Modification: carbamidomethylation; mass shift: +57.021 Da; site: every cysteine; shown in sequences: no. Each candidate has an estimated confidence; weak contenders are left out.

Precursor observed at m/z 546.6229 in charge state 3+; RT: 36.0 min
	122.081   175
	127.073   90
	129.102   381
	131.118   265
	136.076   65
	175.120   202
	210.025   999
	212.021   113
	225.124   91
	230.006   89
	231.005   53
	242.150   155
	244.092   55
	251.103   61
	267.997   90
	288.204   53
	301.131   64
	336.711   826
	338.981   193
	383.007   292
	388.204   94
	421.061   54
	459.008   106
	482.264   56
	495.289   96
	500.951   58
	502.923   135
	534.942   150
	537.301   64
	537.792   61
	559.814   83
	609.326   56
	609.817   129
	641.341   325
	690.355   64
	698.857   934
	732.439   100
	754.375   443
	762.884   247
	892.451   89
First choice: LQDYEEKTKKAER
How sure: very high
Lower-ranked matches: none
PTMs: none
Formula: C70H116N20O25
Theoretical neutral mass: 1636.8420 Da
Mass error: +2.9 ppm
Explained intensity: 37%
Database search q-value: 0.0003
Protein match: Ezrin (EZR, P15311)
Protein positions: 351-363
Species: Homo sapiens
Residues whose order the peaks leave open: E6-K7, T8-E12
Matched peaks:
175.120,y_1
732.439,y_6
495.289,y_8^2
559.814,y_9^2
641.341,y_10^2
698.857,y_11^2
762.884,y_12^2
242.150,b_2
690.355,y_11-NH3^2
754.375,y_12-NH3^2
225.124,b_2-NH3
136.076,imm. Y

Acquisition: The study's record names Homo sapiens and Mus musculus. The proteins were cleaved with trypsin. Instrument for these spectra: Q Exactive.